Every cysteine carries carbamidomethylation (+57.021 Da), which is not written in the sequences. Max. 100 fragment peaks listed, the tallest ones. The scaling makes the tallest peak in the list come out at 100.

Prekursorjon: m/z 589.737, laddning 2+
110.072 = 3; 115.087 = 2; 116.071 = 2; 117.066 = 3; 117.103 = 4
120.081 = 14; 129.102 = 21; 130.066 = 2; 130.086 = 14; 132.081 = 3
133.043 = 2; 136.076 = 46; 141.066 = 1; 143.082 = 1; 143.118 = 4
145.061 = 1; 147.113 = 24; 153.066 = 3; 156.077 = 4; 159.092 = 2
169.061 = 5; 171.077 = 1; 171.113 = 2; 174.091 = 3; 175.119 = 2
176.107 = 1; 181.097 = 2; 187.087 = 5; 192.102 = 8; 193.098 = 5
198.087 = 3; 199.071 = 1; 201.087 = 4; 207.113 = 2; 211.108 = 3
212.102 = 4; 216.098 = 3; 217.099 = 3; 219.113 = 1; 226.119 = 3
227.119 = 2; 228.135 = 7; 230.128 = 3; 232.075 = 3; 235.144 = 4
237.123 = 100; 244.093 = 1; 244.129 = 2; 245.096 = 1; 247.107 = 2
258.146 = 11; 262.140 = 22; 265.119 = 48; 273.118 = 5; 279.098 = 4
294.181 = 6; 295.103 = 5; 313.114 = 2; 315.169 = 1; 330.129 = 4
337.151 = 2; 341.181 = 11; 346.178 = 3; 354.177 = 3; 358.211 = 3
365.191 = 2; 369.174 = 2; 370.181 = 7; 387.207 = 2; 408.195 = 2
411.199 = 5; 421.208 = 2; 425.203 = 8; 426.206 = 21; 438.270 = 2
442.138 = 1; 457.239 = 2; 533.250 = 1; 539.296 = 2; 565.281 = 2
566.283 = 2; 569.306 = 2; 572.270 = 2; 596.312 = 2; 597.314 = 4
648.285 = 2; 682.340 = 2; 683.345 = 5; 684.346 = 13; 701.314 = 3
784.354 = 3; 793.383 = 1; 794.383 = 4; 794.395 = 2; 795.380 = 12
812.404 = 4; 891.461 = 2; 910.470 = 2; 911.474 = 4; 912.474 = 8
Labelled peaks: 147.11 (y1 +K), 294.18 (y2 +F), 572.27 (y4 +DY), 701.31 (y5 +E), 244.09 (b3 +EGG), 129.10 (y1-18), 130.09 (y1-17), 784.35 (y6-64), 169.06 (b2-18), 313.11 (b4-18), 216.10 (a3), 120.08 (imm F), 136.08 (imm Y)
Likeliest peptide: EGGSM[Oxidation]EDYFK
Reliability: 0.99
Other possibilities: n/a
Calculated monoisotopic mass: 1177.4598 Da
Intensity explained: 23%
Observed mass: 1177.459 Da
Residues the ladder does not order: E1-G3, S4-M5, D7-Y8

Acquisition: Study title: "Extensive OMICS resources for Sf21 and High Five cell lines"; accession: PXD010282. Species listed for the study: Spodoptera frugiperda and Trichoplusia ni. Cell pellets lysed by sonication in RapiGest, reduced/alkylated, TCA precipitated, LysC/trypsin digested, HLB desalted, offline high-pH RP fractionation into 10 pooled fractions; nanoLC-MS/MS DDA HCD on Orbitrap Fusion Lumos. Conditions of this sample: strain: Sf21; material: cells; extract: tryptic peptides, high pH reversed-phase prefractionated; method: MaxQuant Andromeda peak list, HCD FTMS. Enzyme used for proteolysis: trypsin. Fragments with a clear isotope pattern were recalculated as singly charged ions.